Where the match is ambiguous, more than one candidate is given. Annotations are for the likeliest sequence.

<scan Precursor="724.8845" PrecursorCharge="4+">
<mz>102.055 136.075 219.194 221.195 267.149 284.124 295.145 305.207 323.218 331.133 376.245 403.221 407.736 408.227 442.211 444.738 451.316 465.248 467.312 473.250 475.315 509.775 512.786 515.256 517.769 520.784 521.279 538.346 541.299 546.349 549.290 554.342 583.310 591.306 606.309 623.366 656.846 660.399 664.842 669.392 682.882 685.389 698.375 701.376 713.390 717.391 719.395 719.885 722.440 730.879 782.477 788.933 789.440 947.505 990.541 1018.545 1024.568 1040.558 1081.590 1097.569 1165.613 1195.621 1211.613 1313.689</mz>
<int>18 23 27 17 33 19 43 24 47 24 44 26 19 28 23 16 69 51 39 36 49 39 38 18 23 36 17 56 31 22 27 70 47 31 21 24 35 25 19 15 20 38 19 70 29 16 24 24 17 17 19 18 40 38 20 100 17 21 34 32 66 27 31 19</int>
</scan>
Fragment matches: 451.316 = y1 +K(+304.21) | 538.346 = y2 +S | 701.376 = y3 +M(+31.99) | 407.736 = y4^2+ +I | 1040.558 = y6 +PE | 520.784 = y6^2+ | 1097.569 = y7 +G | 549.290 = y7^2+ | 1211.613 = y8 +N | 606.309 = y8^2+ | 719.395 = y10^2+ +LI | 376.245 = b1 +(+304.21)-A | 475.315 = b2 +V | 546.349 = b3 +A | 660.399 = b4 +N | 789.440 = b5 +E | 947.505 = b7 +TG | 1018.545 = b8 +A | 1165.613 = b9 +F | 990.541 = a8 | 284.124 = int. GPE | 408.227 = int. FFL | 442.211 = int. FFF | 102.055 = immonium E
Call: (+304.21)-AVANETGAFFFLINGPEIM(+31.99)SK(+304.21) (probable)
Modified residues: an iTRAQ 8-plex tag on the N-terminus, dioxidation on M19 and an iTRAQ 8-plex tag on K21; Elemental formula: C118[13C]14H206N30[15N]2O38S; Calculated monoisotopic mass: 2895.5302 Da; Precursor mass error: -7.3 ppm; Share of listed intensity explained: 44%; Bonds covered: 16 of 20; Organism: Phaeodactylum tricornutum; Stretches of unproven order: T6-G7, P16-E17

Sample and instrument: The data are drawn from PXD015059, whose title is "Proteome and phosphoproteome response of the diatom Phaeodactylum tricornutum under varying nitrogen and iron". The sample material stems from Phaeodactylum tricornutum. Sample details: material: cells. Digestion: trypsin. Instrument for these spectra: LTQ Orbitrap Velos.